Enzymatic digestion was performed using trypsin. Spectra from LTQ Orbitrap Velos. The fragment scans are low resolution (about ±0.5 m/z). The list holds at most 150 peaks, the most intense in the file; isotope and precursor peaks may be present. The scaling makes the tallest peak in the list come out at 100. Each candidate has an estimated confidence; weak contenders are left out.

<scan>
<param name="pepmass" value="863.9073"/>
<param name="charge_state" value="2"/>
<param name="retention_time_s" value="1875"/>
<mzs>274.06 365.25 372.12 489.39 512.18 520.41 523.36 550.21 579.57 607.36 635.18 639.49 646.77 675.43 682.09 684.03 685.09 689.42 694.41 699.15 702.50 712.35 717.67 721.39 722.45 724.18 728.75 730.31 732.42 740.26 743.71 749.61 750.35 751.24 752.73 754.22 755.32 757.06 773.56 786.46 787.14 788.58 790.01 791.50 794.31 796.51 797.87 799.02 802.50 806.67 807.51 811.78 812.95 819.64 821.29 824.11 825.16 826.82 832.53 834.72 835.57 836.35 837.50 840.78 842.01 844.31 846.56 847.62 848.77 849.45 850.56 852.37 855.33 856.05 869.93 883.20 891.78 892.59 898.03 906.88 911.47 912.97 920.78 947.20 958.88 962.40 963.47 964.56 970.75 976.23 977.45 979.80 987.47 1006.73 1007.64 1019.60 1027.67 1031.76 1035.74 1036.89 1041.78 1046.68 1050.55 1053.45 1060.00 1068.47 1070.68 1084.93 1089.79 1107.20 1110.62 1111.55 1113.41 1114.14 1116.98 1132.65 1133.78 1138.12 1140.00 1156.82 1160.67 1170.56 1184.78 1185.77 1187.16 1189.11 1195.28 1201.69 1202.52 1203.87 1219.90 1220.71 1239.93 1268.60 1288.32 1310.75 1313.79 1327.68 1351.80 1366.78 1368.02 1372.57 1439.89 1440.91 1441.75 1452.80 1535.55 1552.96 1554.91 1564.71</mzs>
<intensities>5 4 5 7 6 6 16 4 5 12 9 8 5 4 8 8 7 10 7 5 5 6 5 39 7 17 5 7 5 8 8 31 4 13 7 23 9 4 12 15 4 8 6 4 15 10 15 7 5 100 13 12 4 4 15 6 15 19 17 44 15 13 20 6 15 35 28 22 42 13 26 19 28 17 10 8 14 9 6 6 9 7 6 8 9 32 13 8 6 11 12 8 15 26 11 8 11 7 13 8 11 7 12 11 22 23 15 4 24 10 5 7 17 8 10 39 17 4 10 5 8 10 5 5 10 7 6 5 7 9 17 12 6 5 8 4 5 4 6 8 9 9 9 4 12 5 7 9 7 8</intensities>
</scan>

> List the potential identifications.
DNMFSGLKINSTEDR 99%

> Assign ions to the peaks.
520.41 → y4
607.36 → y5
684.03 → y12^2
721.39 → y6
722.45 → y6 M+1
749.61 → y13^2
806.67 → y14^2
834.72 → y7
835.57 → y7 M+1
855.33 → parent-H2O^2
962.40 → y8
963.47 → y8 M+1
1006.73 → b9
1007.64 → b9 M+1
1132.65 → y10
1133.78 → y10 M+1
1201.69 → y11-H2O
1219.90 → y11
1220.71 → y11 M+1
1366.78 → y12
1552.96 → b14